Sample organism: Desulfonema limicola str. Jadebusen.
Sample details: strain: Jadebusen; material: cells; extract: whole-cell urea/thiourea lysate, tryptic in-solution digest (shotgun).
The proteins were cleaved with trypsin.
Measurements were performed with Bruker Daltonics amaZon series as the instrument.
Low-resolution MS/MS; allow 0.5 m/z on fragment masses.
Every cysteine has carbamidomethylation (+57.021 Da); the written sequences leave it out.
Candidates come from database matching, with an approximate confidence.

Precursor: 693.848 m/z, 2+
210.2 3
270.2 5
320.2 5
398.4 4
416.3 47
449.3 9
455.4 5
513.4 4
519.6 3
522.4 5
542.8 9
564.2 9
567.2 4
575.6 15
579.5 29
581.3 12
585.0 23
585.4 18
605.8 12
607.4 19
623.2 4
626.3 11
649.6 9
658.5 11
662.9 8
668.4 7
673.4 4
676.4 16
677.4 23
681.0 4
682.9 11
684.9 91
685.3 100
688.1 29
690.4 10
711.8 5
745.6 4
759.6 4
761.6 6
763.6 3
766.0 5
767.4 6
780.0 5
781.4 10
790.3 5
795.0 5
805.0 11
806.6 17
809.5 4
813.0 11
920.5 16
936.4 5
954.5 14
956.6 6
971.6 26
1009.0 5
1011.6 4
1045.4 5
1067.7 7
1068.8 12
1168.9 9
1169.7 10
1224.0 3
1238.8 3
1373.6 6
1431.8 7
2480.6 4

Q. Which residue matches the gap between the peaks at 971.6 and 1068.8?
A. Peak-to-peak difference 97.2; matches proline (P), residue mass 97.1.

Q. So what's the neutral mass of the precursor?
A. That works out to 1385.681 Da: (m/z − 1.00728) × 2.

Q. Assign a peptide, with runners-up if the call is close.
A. AFTFNINYPGDK
Probability correct: 0.99

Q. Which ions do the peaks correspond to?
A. 684.9 is p-H2O++, 416.3 is y4, 579.5 is y5, 971.6 is b8, 585.0 is y10++, 677.4 is b6-NH3, 806.6 is y7, 920.5 is y8, 676.4 is b6-H2O or y6-NH3, 954.5 is b8-NH3, 1068.8 is b9, 581.3 is b5, 658.5 is y11++, 564.2 is b5-NH3, 1168.9 is y10, 649.6 is y11-H2O++, 449.3 is b4-H2O, 1067.7 is y9, 320.2 is b3, 790.3 is b7-H2O, 398.4 is y4-H2O

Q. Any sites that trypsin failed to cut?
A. Zero.

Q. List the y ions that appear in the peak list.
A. y4, y5, y7, y8, y9, y10 and y11.